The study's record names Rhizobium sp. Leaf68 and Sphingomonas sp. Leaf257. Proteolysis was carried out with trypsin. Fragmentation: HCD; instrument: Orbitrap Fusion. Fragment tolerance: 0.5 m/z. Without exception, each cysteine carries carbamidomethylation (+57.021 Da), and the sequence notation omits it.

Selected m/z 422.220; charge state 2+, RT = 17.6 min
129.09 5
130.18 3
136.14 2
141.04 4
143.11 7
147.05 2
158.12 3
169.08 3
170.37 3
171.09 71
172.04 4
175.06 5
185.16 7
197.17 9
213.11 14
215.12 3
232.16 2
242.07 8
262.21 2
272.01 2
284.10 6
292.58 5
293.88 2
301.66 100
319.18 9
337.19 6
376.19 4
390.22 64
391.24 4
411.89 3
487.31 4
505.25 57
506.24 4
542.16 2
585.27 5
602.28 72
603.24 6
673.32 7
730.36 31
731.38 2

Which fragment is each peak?
175.06 y1 +R, 232.16 y2 +G, 319.18 y3 +S, 390.22 y4 +A, 505.25 y5 +D, 602.28 y6 +P, 301.66 y6++, 673.32 y7 +A, 337.19 y7++, 730.36 y8 +G, 171.09 b2 +LG, 242.07 b3 +A, 158.12 y1-NH3, 215.12 y2-NH3, 487.31 y5-H2O, 585.27 y6-NH3, 143.11 a2, 391.24 y4 M+1, 506.24 y5 M+1, 603.24 y6 M+1, 731.38 y8 M+1

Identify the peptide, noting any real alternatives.
1. LGAPDASGR - 0.99